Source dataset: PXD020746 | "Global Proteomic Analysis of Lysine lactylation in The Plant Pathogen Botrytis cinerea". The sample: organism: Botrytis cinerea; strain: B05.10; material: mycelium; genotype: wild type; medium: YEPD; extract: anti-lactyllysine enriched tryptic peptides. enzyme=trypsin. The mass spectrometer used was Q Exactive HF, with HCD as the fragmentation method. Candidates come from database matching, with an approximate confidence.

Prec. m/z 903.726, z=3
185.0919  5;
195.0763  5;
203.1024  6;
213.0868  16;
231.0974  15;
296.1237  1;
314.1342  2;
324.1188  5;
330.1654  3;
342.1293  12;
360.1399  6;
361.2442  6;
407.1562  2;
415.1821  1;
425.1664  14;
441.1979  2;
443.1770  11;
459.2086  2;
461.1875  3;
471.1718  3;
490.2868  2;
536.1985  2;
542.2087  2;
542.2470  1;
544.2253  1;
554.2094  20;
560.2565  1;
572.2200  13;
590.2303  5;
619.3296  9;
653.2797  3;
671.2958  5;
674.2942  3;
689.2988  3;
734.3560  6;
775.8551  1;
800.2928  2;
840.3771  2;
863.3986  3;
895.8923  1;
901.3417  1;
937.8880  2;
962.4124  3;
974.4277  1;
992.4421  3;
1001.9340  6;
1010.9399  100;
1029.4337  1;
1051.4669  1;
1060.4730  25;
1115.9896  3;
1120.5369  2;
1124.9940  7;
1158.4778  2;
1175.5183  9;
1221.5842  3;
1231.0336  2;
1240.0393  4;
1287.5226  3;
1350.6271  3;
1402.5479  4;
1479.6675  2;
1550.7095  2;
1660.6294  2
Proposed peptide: ETETEVPDEEAEETKEEDEEK(+86.04)K
Reliability: highly likely, 90%
Modified residues: hydroxyisobutyrylation on K21
Chemical formula: C110H173N25O54
Monoisotopic mass: 2708.1560 Da
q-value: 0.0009
Precursor neutral mass: 2708.156 Da
Order taken from the database: E1-T2, D8-E9, K21-K22
Assigned peaks: 203.1024 a2; 213.0868 b2-H2O; 231.0974 b2; 330.1654 internal-TEV; 342.1293 b3-H2O; 360.1399 b3; 361.2442 y2; 441.1979 internal-EVPD; 443.1770 b4-H2O; 459.2086 internal-ETEV; 461.1875 b4; 471.1718 internal-PDEE; 490.2868 y3; 542.2087 internal-PDEEA; 572.2200 b5-H2O; 590.2303 b5; 619.3296 y4; 689.2988 b6; 734.3560 y5; 775.8551 y12++; 840.3771 y13++; 863.3986 y6; 895.8923 y14-H2O++; 962.4124 y15++; 974.4277 y7-H2O; 992.4421 y7; 1001.9340 y16-H2O++; 1010.9399 y16++; 1051.4669 y17-H2O++; 1060.4730 y17++; 1115.9896 y18-H2O++; 1120.5369 y8; 1124.9940 y18++; 1175.5183 y19++; 1221.5842 y9; 1231.0336 y20-H2O++; 1240.0393 y20++; 1350.6271 y10; 1479.6675 y11; 1550.7095 y12